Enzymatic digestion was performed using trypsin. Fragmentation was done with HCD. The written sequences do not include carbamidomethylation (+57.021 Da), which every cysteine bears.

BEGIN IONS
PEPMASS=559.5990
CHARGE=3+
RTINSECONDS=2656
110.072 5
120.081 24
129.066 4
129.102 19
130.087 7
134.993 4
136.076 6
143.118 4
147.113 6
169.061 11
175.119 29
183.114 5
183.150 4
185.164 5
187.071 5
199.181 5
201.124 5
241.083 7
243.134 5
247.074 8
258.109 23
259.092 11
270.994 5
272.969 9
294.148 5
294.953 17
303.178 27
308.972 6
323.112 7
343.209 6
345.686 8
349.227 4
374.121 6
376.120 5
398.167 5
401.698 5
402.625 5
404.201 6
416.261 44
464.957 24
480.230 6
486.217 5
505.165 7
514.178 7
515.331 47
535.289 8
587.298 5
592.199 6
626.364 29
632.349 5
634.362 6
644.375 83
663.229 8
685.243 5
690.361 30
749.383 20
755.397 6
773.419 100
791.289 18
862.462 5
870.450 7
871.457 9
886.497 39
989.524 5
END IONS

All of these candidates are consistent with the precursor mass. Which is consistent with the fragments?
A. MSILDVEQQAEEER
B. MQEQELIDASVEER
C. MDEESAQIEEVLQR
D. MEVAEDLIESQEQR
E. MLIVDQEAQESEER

Select C (MDEESAQIEEVLQR). Matched b and y ions per candidate: 1 for A, 1 for B, 13 for C, 2 for D and 1 for E.

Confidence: near certain, 99%
Peak labels: {"175.119": "y1", "303.178": "y2", "416.261": "y3", "515.331": "y4", "644.375": "y5", "773.419": "y6", "886.497": "y7", "247.074": "b2", "376.120": "b3", "505.165": "b4", "592.199": "b5", "663.229": "b6", "791.289": "b7", "626.364": "y5-H2O", "755.397": "y6-H2O", "241.083": "int(EE-H2O)", "243.134": "int(IE)", "259.092": "int(EE)", "374.121": "int(DEE)"}